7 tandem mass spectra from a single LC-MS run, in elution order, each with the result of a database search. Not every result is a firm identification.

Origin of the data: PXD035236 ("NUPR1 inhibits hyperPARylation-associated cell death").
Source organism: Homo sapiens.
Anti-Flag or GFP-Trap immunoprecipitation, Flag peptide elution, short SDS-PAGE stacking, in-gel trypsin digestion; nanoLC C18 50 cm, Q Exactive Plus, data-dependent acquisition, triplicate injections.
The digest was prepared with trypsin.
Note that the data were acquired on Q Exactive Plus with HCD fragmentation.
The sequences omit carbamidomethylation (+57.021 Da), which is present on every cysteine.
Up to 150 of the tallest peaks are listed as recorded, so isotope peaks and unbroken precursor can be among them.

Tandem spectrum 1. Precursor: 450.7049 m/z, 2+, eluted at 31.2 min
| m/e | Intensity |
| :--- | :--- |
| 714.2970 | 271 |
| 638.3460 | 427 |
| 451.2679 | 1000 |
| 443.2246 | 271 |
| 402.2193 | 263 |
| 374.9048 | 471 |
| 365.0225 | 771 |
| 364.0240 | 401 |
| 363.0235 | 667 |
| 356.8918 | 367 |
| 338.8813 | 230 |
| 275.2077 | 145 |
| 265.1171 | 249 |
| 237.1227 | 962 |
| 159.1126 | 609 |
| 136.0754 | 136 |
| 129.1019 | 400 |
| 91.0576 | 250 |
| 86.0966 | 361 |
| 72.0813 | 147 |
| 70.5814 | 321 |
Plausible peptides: not identified

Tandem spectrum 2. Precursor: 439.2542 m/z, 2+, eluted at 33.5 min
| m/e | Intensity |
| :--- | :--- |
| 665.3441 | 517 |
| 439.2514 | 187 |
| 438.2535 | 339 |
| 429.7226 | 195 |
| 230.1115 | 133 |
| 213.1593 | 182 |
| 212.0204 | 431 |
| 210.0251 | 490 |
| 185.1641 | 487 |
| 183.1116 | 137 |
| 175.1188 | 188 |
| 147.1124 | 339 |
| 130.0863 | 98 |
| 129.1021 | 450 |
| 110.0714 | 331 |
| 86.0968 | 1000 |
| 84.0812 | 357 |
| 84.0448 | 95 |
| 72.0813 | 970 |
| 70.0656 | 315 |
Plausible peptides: unassigned

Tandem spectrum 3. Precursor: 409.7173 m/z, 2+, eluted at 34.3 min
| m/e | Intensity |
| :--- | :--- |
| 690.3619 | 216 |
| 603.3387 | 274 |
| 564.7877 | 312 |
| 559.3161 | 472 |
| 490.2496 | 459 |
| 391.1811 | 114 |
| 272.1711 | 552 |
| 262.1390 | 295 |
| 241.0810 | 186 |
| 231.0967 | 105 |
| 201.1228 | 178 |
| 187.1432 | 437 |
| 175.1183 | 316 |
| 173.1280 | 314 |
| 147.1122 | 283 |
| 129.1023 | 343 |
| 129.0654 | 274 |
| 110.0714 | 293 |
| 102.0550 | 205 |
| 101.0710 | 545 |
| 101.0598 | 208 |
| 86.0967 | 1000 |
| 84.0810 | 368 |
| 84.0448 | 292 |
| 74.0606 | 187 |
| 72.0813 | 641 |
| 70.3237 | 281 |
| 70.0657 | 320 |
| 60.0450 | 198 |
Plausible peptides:
1. GASIVEDK (0.95)
Monoisotopic mass: 817.4181 Da
Matched intensity: 62%
Residues the ladder does not order: G1-A2
Marked peaks: 60.0450 = immonium S | 72.0813 = immonium V | 84.0448 = immonium E-H2O | 84.0810 = immonium K-NH3 | 86.0967 = immonium L/I | 101.0710 = a2+ | 102.0550 = immonium E | 129.0654 = b2+ | 129.1023 = y1-H2O+ | 147.1122 = y1+ | 173.1280 = int SI-CO | 201.1228 = int SI | 262.1390 = y2+ | 391.1811 = y3+ | 490.2496 = y4+ | 603.3387 = y5+ | 690.3619 = y6+

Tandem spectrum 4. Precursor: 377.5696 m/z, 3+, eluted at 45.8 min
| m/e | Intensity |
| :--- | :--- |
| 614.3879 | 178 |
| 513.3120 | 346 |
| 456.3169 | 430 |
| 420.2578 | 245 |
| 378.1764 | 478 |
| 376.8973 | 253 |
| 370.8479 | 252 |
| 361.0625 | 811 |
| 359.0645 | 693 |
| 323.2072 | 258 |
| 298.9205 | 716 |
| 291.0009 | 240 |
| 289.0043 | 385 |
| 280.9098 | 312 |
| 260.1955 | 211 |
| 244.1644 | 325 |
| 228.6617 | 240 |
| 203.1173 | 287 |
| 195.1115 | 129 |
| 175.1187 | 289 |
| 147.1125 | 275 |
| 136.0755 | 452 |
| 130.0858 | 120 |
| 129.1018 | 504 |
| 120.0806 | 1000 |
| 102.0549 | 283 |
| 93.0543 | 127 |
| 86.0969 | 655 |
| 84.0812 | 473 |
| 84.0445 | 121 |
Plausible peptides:
1. KPPPPSAPVIK (0.99)
Monoisotopic mass: 1129.6859 Da
Matched intensity: 32%
Source protein: SH3 domain-containing kinase-binding protein 1 (SH3KBP1, Q96B97)
Residues the ladder does not order: K1-P3, S6-A7, P8-V9
Marked peaks: 84.0812 = immonium K-NH3 | 86.0969 = immonium L/I | 129.1018 = y1-H2O+ | 130.0858 = y1-NH3+ | 147.1125 = y1+ | 228.6617 = y4++ | 260.1955 = y2+ | 323.2072 = b3+ | 420.2578 = b4+ | 456.3169 = y4+ | 614.3879 = y6+

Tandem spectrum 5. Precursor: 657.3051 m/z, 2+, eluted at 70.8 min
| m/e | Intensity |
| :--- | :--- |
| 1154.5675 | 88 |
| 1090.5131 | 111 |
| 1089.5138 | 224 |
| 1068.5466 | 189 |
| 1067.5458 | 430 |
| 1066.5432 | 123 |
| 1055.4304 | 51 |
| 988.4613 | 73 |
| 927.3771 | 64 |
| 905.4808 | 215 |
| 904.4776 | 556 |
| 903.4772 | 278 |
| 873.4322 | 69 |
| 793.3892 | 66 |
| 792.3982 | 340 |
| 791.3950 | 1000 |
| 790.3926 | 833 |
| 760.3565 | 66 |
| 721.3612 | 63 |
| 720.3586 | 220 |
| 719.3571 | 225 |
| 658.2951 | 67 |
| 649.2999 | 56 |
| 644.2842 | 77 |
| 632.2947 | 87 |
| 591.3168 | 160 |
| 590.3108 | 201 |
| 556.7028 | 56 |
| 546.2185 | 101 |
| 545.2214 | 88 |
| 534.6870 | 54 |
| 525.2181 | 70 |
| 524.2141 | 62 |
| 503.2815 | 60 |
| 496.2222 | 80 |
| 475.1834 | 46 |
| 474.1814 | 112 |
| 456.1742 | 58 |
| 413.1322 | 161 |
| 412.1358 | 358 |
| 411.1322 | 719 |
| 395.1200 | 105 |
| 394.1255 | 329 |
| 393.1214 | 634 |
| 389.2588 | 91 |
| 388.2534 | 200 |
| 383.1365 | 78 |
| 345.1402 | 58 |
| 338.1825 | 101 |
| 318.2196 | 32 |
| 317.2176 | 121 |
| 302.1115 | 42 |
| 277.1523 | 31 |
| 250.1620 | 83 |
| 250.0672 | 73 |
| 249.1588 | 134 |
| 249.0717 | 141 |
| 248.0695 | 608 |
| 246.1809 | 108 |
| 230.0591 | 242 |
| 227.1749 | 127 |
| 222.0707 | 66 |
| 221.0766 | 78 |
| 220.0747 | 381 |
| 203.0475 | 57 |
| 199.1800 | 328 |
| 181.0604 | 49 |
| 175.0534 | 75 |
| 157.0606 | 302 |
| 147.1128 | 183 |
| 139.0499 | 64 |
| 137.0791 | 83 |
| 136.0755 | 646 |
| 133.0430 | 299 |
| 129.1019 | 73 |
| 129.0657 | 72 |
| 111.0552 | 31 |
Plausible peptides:
1. CSYIAESDAAVK (0.99)
Monoisotopic mass: 1312.5969 Da
Matched intensity: 54%
Source protein: Amyloid protein-binding protein 2 (APPBP2, Q92624)
Residues the ladder does not order: C1-S2
Marked peaks: 129.1019 = y1-H2O+ | 133.0430 = a1+ | 136.0755 = immonium Y | 137.0791 = immonium Y M+1 | 147.1128 = y1+ | 220.0747 = a2+ | 221.0766 = a2+ M+1 | 230.0591 = b2-H2O+ | 246.1809 = y2+ | 248.0695 = b2+ | 249.0717 = b2+ M+1 | 249.1588 = int YI-CO | 277.1523 = int YI | 317.2176 = y3+ | 318.2196 = y3+ M+1 | 345.1402 = int SDAA | 383.1365 = a3+ | 388.2534 = y4+ | 389.2588 = y4+ M+1 | 393.1214 = b3-H2O+ | 394.1255 = b3-H2O+ M+1 | 411.1322 = b3+ | 412.1358 = b3+ M+1 | 496.2222 = a4+ | 503.2815 = y5+ | 524.2141 = b4+ | 590.3108 = y6+ | 591.3168 = y6+ M+1 | 719.3571 = y7+ | 790.3926 = y8+ | 903.4772 = y9+ | 1066.5432 = y10+

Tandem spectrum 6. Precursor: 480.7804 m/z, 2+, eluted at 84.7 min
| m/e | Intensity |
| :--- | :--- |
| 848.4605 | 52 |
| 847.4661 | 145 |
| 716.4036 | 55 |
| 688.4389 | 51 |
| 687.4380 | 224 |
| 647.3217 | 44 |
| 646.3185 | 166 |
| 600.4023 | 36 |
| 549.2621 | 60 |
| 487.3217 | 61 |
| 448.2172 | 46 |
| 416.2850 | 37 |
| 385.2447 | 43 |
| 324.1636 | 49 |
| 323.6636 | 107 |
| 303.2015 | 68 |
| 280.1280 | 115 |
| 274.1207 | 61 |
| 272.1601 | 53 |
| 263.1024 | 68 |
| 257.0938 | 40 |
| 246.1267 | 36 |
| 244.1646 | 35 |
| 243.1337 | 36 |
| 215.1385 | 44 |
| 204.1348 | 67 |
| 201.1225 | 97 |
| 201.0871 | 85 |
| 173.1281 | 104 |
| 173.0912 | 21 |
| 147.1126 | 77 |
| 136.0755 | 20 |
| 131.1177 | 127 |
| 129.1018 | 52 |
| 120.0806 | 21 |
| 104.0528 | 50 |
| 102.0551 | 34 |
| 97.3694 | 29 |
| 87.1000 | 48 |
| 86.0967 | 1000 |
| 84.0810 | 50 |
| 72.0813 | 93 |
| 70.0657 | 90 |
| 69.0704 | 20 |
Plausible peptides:
1. ICSIALVGK (0.99)
Monoisotopic mass: 959.5474 Da
Matched intensity: 64%
Source protein: CTP synthase 2 (CTPS2, Q9NRF8)
Residues the ladder does not order: none
Marked peaks: 72.0813 = immonium V | 84.0810 = immonium K-NH3 | 86.0967 = immonium L/I | 87.1000 = immonium L/I M+1 | 129.1018 = y1-H2O+ | 147.1126 = y1+ | 173.1281 = int SI-CO | 201.1225 = int SI | 204.1348 = y2+ | 244.1646 = y5++ | 246.1267 = a2+ | 272.1601 = int SIA | 274.1207 = b2+ | 303.2015 = y3+ | 385.2447 = int SIAL | 416.2850 = y4+ | 487.3217 = y5+ | 600.4023 = y6+ | 687.4380 = y7+ | 688.4389 = y7+ M+1 | 847.4661 = y8+

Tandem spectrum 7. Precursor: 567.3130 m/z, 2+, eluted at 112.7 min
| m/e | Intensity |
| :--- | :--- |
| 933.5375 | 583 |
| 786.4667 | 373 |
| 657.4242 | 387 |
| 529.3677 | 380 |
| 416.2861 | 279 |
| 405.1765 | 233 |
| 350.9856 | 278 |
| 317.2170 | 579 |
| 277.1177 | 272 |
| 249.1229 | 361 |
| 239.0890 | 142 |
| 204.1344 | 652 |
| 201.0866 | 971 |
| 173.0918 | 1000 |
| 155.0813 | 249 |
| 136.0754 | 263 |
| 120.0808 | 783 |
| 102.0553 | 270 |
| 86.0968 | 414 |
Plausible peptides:
1. AEFEQIVLGK (0.99)
Monoisotopic mass: 1132.6128 Da
Matched intensity: 89%
Source protein: Uridine phosphorylase 1 (UPP1, Q16831)
Residues the ladder does not order: A1-E2, G9-K10
Marked peaks: 86.0968 = immonium L/I | 102.0553 = immonium E | 120.0808 = immonium F | 173.0918 = a2+ | 201.0866 = b2+ | 204.1344 = y2+ | 249.1229 = int EF-CO | 277.1177 = int EF | 317.2170 = y3+ | 405.1765 = int FEQ | 416.2861 = y4+ | 529.3677 = y5+ | 657.4242 = y6+ | 786.4667 = y7+ | 933.5375 = y8+